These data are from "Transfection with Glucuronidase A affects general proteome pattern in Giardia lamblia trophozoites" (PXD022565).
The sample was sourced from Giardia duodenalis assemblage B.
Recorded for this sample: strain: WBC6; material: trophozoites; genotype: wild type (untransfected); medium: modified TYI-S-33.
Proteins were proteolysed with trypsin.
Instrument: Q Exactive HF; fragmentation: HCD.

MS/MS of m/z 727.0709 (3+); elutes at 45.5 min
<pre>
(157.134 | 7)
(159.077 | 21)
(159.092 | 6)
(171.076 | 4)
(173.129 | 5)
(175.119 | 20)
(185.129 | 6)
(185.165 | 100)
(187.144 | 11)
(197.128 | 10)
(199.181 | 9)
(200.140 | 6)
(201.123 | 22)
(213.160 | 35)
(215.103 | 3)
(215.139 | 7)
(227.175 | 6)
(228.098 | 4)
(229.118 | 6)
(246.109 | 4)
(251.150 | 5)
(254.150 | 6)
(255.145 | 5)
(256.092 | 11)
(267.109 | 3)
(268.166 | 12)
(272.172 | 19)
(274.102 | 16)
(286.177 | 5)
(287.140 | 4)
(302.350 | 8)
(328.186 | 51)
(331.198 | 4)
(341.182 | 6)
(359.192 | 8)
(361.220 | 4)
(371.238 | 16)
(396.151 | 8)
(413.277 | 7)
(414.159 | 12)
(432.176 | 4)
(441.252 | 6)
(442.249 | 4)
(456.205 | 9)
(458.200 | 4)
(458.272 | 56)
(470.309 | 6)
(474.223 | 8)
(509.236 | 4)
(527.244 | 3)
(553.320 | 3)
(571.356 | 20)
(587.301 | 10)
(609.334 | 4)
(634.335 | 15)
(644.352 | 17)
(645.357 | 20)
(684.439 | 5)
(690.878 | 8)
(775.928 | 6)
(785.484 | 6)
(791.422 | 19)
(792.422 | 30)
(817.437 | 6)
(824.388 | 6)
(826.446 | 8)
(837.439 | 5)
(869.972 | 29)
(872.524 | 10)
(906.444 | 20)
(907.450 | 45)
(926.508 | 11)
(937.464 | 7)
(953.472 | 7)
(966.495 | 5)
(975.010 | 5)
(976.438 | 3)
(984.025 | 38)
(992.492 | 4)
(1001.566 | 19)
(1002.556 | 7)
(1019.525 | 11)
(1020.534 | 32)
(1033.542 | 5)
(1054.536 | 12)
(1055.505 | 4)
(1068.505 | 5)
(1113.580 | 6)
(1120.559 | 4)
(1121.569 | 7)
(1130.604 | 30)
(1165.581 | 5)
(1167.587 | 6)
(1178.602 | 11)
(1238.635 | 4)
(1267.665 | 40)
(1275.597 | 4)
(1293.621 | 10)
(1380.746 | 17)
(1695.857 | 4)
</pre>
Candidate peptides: {"LVDISTGIIHEESTITVVPR": "99%"}
Mods: none | Monoisotopic mass: 2178.1896 Da | Error: +0.6 ppm | Matched intensity: 54% | Backbone bonds with an ion: 17 of 19 | Measured neutral mass: 2178.191 Da | Residues whose order the peaks leave open: L1-V2, G7-I8
What each peak is: 173.129 internal IS-28 | 175.119 y1 | 185.165 a2 | 187.144 internal TI-28 | 197.128 internal VP | 199.181 internal II-28 | 201.123 internal IS | 213.160 b2 | 215.103 internal VD | 215.139 internal TI | 227.175 internal II | 228.098 internal STG-18 | 229.118 internal DI | 246.109 internal STG | 251.150 internal IH | 255.145 y2-17 | 267.109 internal HE | 272.172 y2 | 286.177 y5^2 | 328.186 b3 | 359.192 internal ISTG | 371.238 y3 | 396.151 internal HEE | 413.277 internal ITVV | 470.309 y4 | 509.236 internal IHEE | 571.356 y5 | 634.335 y11^2 | 684.439 y6 | 690.878 y12^2 | 775.928 y14^2 | 785.484 y7 | 817.437 y15-18^2 | 826.446 y15^2 | 869.972 y16^2 | 872.524 y8 | 926.508 y17^2 | 975.010 y18-18^2 | 984.025 y18^2 | 1001.566 y9 | 1113.580 y10-17 | 1130.604 y10 | 1267.665 y11 | 1380.746 y12
Likely co-fragmented peptide: SADGTLDFWPSVR, charge 2, m/z 725.85; its peaks: 159.077 b2 | 274.102 b3 | 361.220 y3 | 458.272 y4 | 644.352 y5 | 791.422 y6 | 906.444 y7 | 1019.525 y8